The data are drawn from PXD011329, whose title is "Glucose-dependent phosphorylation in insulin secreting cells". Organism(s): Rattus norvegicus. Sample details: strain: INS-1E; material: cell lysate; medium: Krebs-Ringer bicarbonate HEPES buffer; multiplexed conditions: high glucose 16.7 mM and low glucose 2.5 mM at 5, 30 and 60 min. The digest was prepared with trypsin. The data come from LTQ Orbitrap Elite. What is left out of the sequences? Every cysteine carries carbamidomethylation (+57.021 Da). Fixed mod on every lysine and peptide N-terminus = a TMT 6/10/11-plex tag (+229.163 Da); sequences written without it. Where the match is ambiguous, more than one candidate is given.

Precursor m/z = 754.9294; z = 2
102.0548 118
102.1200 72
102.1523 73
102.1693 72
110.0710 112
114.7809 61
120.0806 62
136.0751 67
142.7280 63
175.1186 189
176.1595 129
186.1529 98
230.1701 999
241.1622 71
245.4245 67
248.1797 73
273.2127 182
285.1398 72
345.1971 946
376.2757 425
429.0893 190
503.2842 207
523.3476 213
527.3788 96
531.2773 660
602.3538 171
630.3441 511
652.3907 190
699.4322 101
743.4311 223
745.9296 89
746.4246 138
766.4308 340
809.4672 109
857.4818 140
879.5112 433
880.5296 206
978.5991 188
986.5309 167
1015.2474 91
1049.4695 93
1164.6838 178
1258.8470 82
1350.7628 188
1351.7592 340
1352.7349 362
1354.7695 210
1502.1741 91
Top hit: DWVLNEFK
Reliability: 99%
Competing matches: none close
Chemical formula: C66[13C]8H111N13[15N]2O18
Precursor error: +0.1 ppm
Bond coverage: 7 of 7
Taxon: Rattus norvegicus
Measured neutral mass: 1507.844 Da
Stretches of unproven order: none
Ions assigned:
376.28: y1
523.35: y2
652.39: y3
766.43: y4
879.51: y5
978.60: y6
1164.68: y7
345.20: b1
531.28: b2
630.34: b3
743.43: b4
857.48: b5
986.53: b6
503.28: a2
602.35: a3
745.93: parent-18^2
746.42: parent-17^2
102.05: immonium E
120.08: immonium F
230.17: whole tag